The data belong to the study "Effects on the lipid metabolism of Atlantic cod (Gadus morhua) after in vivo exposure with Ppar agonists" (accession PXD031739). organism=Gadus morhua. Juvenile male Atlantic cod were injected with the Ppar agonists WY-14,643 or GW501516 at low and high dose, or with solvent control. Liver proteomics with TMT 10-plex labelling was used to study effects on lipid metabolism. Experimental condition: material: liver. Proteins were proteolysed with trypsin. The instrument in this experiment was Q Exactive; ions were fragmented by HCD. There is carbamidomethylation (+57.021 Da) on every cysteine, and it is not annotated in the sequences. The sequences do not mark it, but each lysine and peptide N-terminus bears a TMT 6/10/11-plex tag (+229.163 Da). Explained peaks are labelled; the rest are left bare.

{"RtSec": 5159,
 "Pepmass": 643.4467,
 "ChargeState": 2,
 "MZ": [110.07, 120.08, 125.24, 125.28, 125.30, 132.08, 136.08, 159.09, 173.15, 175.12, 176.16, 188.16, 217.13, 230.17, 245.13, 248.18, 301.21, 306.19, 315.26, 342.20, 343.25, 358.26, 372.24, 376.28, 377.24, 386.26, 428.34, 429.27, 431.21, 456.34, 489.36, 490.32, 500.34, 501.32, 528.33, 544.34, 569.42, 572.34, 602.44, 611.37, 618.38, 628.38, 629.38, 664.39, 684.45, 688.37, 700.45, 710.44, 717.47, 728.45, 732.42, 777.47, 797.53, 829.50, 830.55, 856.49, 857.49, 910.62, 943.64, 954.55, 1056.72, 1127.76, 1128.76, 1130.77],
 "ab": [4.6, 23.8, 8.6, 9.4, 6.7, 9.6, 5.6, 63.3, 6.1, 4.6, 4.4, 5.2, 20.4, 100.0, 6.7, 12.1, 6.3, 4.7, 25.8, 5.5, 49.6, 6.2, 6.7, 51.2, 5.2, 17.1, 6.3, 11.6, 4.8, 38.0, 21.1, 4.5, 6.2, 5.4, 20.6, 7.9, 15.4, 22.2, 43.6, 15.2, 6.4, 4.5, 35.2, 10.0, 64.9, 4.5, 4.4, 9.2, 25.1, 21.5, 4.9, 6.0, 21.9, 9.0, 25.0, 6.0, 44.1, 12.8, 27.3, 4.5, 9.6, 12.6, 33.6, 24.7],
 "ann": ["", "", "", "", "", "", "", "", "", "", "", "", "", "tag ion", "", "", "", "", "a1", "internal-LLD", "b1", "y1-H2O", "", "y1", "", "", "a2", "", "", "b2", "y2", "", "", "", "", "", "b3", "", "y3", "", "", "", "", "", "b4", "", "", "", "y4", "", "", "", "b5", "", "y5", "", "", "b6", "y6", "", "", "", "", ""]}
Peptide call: LLLDLLK (weak, 40%); LLIDLIK (weak, 40%); LILDIIK (very weak, 5%); LLLDLIK (very weak, 5%)
I/L variants: identical fragment masses.
Precursor neutral mass: 1284.879 Da